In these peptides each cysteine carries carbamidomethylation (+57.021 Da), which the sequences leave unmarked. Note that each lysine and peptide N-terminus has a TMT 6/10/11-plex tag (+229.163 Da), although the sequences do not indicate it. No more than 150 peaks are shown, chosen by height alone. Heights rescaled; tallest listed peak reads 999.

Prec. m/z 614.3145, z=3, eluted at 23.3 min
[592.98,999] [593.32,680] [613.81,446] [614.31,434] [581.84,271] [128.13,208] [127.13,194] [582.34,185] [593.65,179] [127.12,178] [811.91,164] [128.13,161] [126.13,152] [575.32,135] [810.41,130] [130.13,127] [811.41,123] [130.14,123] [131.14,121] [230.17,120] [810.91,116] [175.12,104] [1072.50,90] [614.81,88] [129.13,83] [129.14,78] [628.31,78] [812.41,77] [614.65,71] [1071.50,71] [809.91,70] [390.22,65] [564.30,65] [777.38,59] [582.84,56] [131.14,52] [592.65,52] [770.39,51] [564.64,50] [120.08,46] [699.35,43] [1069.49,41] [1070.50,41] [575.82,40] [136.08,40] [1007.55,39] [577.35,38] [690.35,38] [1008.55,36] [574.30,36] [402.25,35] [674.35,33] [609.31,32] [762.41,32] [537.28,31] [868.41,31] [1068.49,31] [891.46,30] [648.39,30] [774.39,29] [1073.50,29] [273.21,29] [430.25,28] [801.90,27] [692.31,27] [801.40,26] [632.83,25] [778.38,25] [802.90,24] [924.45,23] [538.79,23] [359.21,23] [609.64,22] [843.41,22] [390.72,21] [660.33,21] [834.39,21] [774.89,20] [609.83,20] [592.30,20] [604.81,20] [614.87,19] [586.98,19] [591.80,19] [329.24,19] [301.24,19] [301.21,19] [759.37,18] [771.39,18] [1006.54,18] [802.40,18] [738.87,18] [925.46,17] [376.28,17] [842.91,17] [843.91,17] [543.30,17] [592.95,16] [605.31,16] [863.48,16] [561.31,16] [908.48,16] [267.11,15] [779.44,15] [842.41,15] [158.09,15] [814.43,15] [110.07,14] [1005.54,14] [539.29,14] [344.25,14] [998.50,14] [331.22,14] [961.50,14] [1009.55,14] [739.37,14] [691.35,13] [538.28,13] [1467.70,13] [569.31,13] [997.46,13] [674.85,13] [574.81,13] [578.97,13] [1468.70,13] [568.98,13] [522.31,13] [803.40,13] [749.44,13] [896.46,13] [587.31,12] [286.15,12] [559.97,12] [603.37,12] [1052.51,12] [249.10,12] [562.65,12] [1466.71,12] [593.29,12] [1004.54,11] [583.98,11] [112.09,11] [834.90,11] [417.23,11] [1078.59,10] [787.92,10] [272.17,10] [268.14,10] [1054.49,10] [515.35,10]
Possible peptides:
1. AEM[+15.9949]DAAVESCKR 99%
Modified residues: oxidation on M3
Elemental formula: C69[13C]8H131N19[15N]2O26S2
Precursor mass error: -0.4 ppm
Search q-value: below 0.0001
From protein: Methylmalonate-semialdehyde/malonate-semialdehyde dehydrogenase [acylating], mitochondrial (Aldh6a1, Q9EQ20)
Protein positions: 77-88
Protein's organism: Mus musculus
Neutral mass: 1839.922 Da
Order not shown by the fragments: S9-K11
Matched peaks:
prec-CH4SO+++ 592.98
prec-CH4SO+++ iso1 593.32
prec+++ 614.31
tag reporter 128.13
tag reporter 127.13
prec-CH4SO+++ iso2 593.65
tag reporter 127.12
tag reporter 128.13
tag reporter 126.13
y8++ 575.32
tag reporter 130.13
tag reporter 130.14
tag reporter 131.14
tag ion 230.17
y1+ 175.12
tag reporter 129.13
tag reporter 129.14
b4-CH4SO+ 628.31
prec+++ iso1 614.65
y4++ 390.22
tag reporter 131.14
b6-CH4SO+ 770.39
b5-CH4SO+ 699.35
y8++ iso1 575.82
y6+ 1007.55
y6+ iso1 1008.55
a2+ 402.25
y4-NH3+ 762.41
y5-NH3+ 891.46
a1+ 273.21
b2+ 430.25
b4+ 692.31
y9++ 632.83
y4++ iso1 390.72
b6+ 834.39
b1+ 301.21
b6-CH4SO+ iso1 771.39
y5+ 908.48
y4+ 779.44
y1-NH3+ 158.09
b8-CH4SO+ 998.50
y6+ iso2 1009.55
imm R-NH3 112.09
y7+ 1078.59
y2-NH3+ 515.35

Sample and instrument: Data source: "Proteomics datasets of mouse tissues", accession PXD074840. Sample origin: Mus musculus. The sample: strain: C57BL/6N; sex: male and female mixed in TMT set. Protease: trypsin. Instrument: Orbitrap Exploris 240, HCD.